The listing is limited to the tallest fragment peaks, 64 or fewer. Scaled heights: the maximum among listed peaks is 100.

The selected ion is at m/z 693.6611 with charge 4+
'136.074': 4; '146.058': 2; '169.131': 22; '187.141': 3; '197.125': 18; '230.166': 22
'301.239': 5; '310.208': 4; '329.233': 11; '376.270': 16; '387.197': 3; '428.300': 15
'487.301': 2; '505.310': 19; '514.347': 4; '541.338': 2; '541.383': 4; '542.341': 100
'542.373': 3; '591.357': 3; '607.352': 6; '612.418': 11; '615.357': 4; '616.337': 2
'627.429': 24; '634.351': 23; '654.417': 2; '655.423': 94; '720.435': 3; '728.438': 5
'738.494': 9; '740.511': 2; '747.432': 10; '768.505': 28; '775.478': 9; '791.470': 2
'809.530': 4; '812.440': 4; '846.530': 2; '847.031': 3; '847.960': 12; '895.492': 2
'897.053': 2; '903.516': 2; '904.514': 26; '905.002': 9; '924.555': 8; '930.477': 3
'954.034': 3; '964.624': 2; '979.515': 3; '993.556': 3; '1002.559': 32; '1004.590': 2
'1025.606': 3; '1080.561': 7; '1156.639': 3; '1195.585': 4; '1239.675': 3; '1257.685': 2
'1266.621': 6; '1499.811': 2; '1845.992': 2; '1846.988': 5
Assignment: [+229.1629]-VVNIIPVIAK[+229.1629]ADTMTLEEK[+229.1629] - 0.99
Matched intensity: 80%
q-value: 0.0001
Taxon: Mus musculus
Neutral mass: 2770.615 Da
Labelled peaks: 376.27 (y1+) | 505.31 (y2+) | 634.35 (y3+) | 747.43 (y4+) | 979.52 (y6+) | 1080.56 (y7+) | 1195.59 (y8+) | 1266.62 (y9+) | 812.44 (y10++) | 847.96 (y11++) | 954.03 (y13++) | 1002.56 (y14++) | 329.23 (b1+) | 428.30 (b2+) | 542.34 (b3+) | 655.42 (b4+) | 768.51 (b5+) | 964.62 (b7+) | 846.53 (b12++) | 897.05 (b13++) | 487.30 (y2-H2O+) | 616.34 (y3-H2O+) | 895.49 (y12-H2O++) | 993.56 (y14-H2O++) | 1004.59 (b15-NH3++) | 301.24 (a1+) | 514.35 (a3+) | 627.43 (a4+) | 740.51 (a5+) | 169.13 (int. PV-CO) | 197.13 (int. PV) | 310.21 (int. IPV) | 615.36 (int. AK[+229.1629]AD) | 738.49 (int. PVIAK[+229.1629]) | 809.53 (int. PVIAK[+229.1629]A) | 230.17 (intact tag) | 847.03 (b12++ M+1)

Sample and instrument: Sample: Mus musculus. Conditions of this sample: run type: fraction series; material: striatum; mixed conditions: vehicle + L-dopa and sitagliptin + L-dopa; fraction: fraction 01. Digestion was done with trypsin. These are HCD spectra acquired on Orbitrap Exploris 240.